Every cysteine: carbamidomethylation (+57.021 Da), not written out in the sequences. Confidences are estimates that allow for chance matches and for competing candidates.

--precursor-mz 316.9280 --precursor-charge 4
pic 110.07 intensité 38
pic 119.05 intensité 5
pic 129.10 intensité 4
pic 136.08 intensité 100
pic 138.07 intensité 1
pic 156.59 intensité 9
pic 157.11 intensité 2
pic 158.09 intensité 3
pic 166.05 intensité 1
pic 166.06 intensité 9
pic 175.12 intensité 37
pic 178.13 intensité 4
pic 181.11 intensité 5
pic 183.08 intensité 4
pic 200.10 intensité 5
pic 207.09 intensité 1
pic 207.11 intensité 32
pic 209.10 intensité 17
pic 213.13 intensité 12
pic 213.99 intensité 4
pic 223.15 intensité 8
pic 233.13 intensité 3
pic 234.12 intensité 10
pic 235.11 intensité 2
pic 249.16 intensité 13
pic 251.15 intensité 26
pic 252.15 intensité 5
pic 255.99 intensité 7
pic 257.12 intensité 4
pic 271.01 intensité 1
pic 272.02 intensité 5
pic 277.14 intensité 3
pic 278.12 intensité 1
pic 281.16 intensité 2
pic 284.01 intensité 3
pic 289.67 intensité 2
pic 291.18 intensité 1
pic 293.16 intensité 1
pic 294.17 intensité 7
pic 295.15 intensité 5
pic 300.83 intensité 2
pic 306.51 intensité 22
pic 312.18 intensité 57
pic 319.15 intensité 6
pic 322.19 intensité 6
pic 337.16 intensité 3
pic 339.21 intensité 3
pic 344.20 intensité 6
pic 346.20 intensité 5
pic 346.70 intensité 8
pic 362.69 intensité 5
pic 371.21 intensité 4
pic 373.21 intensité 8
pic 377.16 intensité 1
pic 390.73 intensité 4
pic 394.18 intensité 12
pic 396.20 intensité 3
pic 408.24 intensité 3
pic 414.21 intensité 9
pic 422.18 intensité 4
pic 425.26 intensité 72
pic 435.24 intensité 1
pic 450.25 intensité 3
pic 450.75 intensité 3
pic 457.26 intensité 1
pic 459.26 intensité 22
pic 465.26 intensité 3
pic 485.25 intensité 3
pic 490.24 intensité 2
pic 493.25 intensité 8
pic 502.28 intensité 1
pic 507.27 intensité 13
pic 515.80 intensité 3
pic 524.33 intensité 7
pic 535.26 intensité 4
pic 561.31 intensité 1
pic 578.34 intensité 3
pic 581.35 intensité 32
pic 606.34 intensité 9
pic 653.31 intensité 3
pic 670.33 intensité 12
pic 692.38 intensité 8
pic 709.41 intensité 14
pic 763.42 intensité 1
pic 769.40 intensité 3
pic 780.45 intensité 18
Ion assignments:
- y1 +R, 175.12
- y2 +H, 312.18
- y2^2, 156.59
- y3 +I, 425.26
- y3^2, 213.13
- y4 +V, 524.33
- y5 +G, 581.35
- y5^2, 291.18
- y6 +Q, 709.41
- y7 +A, 780.45
- y7^2, 390.73
- y8^2 +H, 459.26
- y8^3, 306.51
- y9^2 +L, 515.80
- y9^3, 344.20
- b2 +AY, 235.11
- b4 +LH, 485.25
- y1-H2O, 157.11
- y1-NH3, 158.09
- y2-H2O, 294.17
- y2-NH3, 295.15
- y3-NH3, 408.24
- y6-NH3, 692.38
- y6-NH3^2, 346.70
- y7-NH3, 763.42
- y8-NH3^2, 450.75
- b4-H2O^2, 234.12
- a2, 207.11
- a4, 457.26
- int(HA-CO), 181.11
- int(AQ), 200.10
- int(HA), 209.10
- int(LH-CO), 223.15
- int(LH), 251.15
- int(AQG), 257.12
- int(LHA), 322.19
- int(HAQ), 337.16
- int(HAQG), 394.18
- int(YLH), 414.21
- int(LHAQ), 450.25
- immonium H, 110.07
- immonium Y, 136.08
Peptide call: AYLHAQGVIHR
Conf.: 0.99
Error: -0.6 ppm; Explained intensity: 78%; Taxon: Homo sapiens; Observed mass: 1263.683 Da; Order not shown by the fragments: A1-Y2

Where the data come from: The sample comes from Homo sapiens. The fragmentation method was HCD.